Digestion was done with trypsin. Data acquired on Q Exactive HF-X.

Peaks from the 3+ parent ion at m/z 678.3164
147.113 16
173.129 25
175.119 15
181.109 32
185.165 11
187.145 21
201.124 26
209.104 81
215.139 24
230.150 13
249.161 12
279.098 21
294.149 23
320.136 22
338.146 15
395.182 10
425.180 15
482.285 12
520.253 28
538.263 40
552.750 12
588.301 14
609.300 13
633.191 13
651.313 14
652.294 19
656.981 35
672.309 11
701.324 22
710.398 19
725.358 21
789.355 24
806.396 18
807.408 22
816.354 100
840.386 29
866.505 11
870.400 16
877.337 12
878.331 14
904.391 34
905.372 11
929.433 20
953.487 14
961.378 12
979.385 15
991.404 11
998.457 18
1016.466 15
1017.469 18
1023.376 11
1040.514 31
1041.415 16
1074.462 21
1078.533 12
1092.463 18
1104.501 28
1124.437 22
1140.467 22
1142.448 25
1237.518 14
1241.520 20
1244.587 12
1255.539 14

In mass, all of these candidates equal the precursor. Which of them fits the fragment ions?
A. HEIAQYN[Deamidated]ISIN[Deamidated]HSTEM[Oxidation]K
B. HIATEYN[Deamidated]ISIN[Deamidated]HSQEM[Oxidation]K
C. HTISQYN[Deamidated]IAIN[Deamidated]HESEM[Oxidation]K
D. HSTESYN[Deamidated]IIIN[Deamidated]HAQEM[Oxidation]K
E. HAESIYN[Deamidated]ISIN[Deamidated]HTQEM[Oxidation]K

Choice E (HAESIYN[Deamidated]ISIN[Deamidated]HTQEM[Oxidation]K). Matched b and y ions: 3 for A, 3 for B, 5 for C, 3 for D and 20 for E.

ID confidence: 0.99
Fragment matches: 147.11 = y1, 294.15 = y2, 652.29 = y5, 789.36 = y6, 395.18 = y6++, 904.39 = y7, 1017.47 = y8, 1104.50 = y9, 552.75 = y9++, 609.30 = y10++, 209.10 = b2, 338.15 = b3, 425.18 = b4, 538.26 = b5, 701.32 = b6, 816.35 = b7, 929.43 = b8, 1016.47 = b9, 1244.59 = b11, 870.40 = b15++, 230.15 = y2-CH4SO, 588.30 = y5-CH4SO, 725.36 = y6-CH4SO, 840.39 = y7-CH4SO, 320.14 = b3-H2O, 520.25 = b5-H2O, 998.46 = b9-H2O, 181.11 = a2, 656.98 = prec-CH4SO+++, 672.31 = prec-H2O+++, 173.13 = SI-CO internal, 201.12 = SI internal, 279.10 = YN[Deamidated] internal